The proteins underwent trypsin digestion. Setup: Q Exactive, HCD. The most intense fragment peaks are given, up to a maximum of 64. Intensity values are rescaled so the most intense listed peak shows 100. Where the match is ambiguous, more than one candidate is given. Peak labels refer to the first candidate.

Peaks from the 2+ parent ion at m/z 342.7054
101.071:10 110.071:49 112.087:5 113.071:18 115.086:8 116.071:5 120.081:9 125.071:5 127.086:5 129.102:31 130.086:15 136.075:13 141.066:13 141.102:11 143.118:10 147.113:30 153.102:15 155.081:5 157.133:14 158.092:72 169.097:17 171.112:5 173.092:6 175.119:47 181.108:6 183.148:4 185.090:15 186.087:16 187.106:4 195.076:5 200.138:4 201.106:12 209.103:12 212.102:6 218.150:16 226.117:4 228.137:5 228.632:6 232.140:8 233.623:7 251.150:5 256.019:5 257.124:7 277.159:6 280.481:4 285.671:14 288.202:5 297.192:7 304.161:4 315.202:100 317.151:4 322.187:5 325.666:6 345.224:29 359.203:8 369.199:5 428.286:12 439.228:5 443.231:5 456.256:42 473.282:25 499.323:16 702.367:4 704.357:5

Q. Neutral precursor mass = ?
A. Neutral mass = 2 × (m/z − 1.00728) = 683.396 Da.

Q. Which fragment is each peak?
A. y(3) 315.202, a(2) 158.092, y(1)-H2O 129.102, y(1) 147.113, b(2) 186.087, y(5) 499.323, y(2) 218.150, y(1)-NH3 130.086, y(4) 428.286, y(3)-H2O 297.192, b(3) 257.124, y(2)-H2O 200.138

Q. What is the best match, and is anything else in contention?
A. NAALPAK - confident, 98%

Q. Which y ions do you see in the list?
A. y1, y2, y3, y4 and y5.

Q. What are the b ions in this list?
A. b2 and b3.